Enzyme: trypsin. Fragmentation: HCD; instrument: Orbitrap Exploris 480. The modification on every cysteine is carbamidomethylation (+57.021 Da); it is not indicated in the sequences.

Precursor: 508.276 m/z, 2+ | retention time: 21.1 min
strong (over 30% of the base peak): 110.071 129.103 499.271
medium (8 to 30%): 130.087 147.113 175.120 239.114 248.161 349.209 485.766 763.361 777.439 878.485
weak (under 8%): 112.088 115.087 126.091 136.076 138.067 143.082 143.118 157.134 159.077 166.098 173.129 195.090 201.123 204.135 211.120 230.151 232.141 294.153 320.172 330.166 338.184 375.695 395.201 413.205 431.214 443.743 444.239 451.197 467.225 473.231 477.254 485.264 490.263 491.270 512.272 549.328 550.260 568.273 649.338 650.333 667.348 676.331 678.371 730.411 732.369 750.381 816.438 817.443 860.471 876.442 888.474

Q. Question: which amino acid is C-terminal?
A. Lysine, i.e. K.

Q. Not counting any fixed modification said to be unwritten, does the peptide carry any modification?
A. No, there is none to report.

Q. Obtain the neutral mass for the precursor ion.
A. The m/z less the proton mass (1.00728), all multiplied by 2, is 1014.537 Da.

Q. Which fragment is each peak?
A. y1 (147.113), y2 (248.161), y3 (349.209), y5 (549.328), y6 (678.371), y7 (777.439), y8 (878.485), b2 (239.114), b3 (338.184), b4 (467.225), b5 (568.273), b6 (667.348), y1-H2O (129.103), y1-NH3 (130.087), y2-H2O (230.151), y8-H2O (860.471), b3-H2O (320.172), b5-H2O (550.260), b6-H2O (649.338), b7-H2O (750.381), b7-H2O++ (375.695), a2 (211.120), p-H2O++ (499.271), internal TV-CO (173.129), internal TV (201.123), internal TVE (330.166), internal TVET (431.214), immonium H (110.071)

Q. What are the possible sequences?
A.
1. HTVETVTTK (prob. 99%)

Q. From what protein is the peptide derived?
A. Calponin-homology (CH) domain-containing protein (A0A8R2LWU6), residues 2932 to 2940; the same sequence is also encoded elsewhere (other genes: 3).

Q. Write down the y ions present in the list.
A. y1, y2, y3, y5, y6, y7 and y8.

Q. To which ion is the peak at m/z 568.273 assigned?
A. That's b5 at m/z 568.273, in other words the first 5 residues (HTVET), charge 1+.